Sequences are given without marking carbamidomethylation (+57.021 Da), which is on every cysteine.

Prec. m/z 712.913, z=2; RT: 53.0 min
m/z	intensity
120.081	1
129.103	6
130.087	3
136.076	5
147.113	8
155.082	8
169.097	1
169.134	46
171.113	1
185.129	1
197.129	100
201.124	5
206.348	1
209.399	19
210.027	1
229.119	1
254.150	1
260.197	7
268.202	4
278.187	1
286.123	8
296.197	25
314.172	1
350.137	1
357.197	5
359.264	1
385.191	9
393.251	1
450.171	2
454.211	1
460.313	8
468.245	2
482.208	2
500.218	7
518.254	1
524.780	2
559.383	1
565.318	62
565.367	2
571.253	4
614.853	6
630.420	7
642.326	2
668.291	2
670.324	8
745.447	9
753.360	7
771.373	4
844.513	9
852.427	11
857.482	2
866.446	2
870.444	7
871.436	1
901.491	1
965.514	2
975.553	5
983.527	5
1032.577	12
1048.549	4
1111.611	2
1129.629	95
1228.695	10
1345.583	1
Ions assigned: 147.11 -> y1, 260.20 -> y2, 359.26 -> y3, 460.31 -> y4, 559.38 -> y5, 630.42 -> y6, 745.45 -> y7, 844.51 -> y8, 975.55 -> y9, 1032.58 -> y10, 1129.63 -> y11, 565.32 -> y11++, 1228.70 -> y12, 614.85 -> y12++, 197.13 -> b2, 296.20 -> b3, 393.25 -> b4, 866.45 -> b9, 965.51 -> b10, 129.10 -> y1-H2O, 130.09 -> y1-NH3, 1111.61 -> y11-H2O, 278.19 -> b3-H2O, 1048.55 -> b11-H2O, 169.13 -> a2, 268.20 -> a3, 155.08 -> internal-PG, 171.11 -> internal-AV, 201.12 -> internal-VT, 254.15 -> internal-VPG, 286.12 -> internal-PGM, 385.19 -> internal-VPGM, 500.22 -> internal-PGMVD, 571.25 -> internal-PGMVDA
Proposed peptide: VPVPGMVDAVTVLK
Confidence: near certain
Close rivals: none found
Formula: C65H113N15O18S
Share of listed intensity explained: 83%
Backbone bonds with an ion: 12 of 13
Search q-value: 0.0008
Protein: Allophycocyanin subunit alpha-B (apcD, P72870)
Observed mass: 1423.811 Da
Peptide ends: one end was not made by the enzyme
Residues the ladder does not order: V1-P2

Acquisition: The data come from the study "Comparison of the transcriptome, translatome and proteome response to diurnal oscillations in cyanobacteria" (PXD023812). The sample was taken from Synechocystis sp. PCC 6803 substr. GT-I. Conditions of this sample: strain: PCC 6803 substrain GT-I; material: cells; medium: BG-11; setting: turbidostat photobioreactor, artificial day-night light regime, 7% CO2. Digestion of the proteins employed trypsin. Acquisition details: instrument Q Exactive HF, fragmentation HCD.